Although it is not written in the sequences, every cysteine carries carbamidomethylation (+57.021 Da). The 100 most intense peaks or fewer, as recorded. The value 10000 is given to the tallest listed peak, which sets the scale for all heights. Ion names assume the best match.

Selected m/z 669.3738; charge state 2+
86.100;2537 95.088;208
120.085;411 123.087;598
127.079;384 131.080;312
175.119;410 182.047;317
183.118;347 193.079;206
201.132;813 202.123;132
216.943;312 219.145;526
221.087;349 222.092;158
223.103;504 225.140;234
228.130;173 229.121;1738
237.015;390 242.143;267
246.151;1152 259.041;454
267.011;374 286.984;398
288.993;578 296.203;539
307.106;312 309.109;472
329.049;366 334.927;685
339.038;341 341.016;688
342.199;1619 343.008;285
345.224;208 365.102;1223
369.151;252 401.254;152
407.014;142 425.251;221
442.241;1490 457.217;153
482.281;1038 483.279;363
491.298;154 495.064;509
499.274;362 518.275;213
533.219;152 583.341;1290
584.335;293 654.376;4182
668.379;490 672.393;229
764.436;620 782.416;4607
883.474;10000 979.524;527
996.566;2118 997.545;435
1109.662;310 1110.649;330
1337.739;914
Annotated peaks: 175.119 is y1; 246.151 is y2; 345.224 is y3; 482.281 is y4; 583.341 is y5; 654.376 is y6; 782.416 is y7; 883.474 is y8; 442.241 is y8++; 996.566 is y9; 1109.662 is y10; 229.121 is b2; 342.199 is b3; 764.436 is y7-H2O; 979.524 is y9-NH3; 1337.739 is precursor; 483.279 is y4 iso1; 584.335 is y5 iso1; 1110.649 is y10 iso1
Assignment: LDLLTQATHVAR
Conf.: 99%
PTMs: none
Cleavages seen: 10 of 11
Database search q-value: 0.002
Taxon: Mus musculus
Order not shown by the fragments: L1-D2

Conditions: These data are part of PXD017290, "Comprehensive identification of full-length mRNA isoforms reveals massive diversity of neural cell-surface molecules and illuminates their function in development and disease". The sample was prepared from Mus musculus. Sample conditions: material: retina. Digestion enzyme: trypsin. MS/MS acquired on Synapt MS.